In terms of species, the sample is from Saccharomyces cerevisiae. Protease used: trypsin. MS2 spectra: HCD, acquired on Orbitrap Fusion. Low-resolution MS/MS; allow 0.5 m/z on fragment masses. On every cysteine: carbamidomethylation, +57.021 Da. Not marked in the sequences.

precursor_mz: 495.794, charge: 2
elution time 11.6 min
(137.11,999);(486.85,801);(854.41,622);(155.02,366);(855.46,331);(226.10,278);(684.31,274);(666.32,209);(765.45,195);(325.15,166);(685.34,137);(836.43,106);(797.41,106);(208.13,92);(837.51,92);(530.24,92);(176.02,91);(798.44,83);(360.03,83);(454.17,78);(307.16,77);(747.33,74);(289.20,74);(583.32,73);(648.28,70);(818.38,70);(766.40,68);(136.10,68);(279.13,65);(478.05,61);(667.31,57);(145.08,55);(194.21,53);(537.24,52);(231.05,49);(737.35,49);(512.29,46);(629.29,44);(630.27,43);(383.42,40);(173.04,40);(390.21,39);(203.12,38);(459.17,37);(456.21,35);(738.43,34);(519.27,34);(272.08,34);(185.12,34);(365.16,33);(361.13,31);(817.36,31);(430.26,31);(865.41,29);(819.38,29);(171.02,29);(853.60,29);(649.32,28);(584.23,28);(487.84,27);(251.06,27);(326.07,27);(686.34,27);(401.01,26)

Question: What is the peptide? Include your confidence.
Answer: K[+8.0142]GITEEVAK[+8.0142] (prob. 99%)

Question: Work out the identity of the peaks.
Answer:
m/z 155.02: y1 +K[+8.0142]
m/z 226.10: y2 +A
m/z 325.15: y3 +V
m/z 454.17: y4 +E
m/z 583.32: y5 +E
m/z 684.31: y6 +T
m/z 797.41: y7 +I
m/z 854.41: y8 +G
m/z 194.21: b2 +K[+8.0142]G
m/z 537.24: b5 +ITE
m/z 666.32: b6 +E
m/z 765.45: b7 +V
m/z 836.43: b8 +A
m/z 137.11: y1-H2O
m/z 208.13: y2-H2O
m/z 176.02: b2-H2O
m/z 289.20: b3-H2O
m/z 390.21: b4-H2O
m/z 519.27: b5-H2O
m/z 648.28: b6-H2O
m/z 747.33: b7-H2O
m/z 818.38: b8-H2O
m/z 279.13: a3
m/z 737.35: a7
m/z 486.85: parent-H2O²⁺
m/z 584.23: y5+i
m/z 685.34: y6+i
m/z 766.40: b7+i
m/z 855.46: y8+i

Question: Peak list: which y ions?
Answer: y1, y2, y3, y4, y5, y6, y7 and y8.

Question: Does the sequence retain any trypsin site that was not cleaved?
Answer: No site was missed.

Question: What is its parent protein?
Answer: Large ribosomal subunit protein eL24A (RPL24A, P04449), residues 61 to 69 (other genes whose proteins hold it: 1).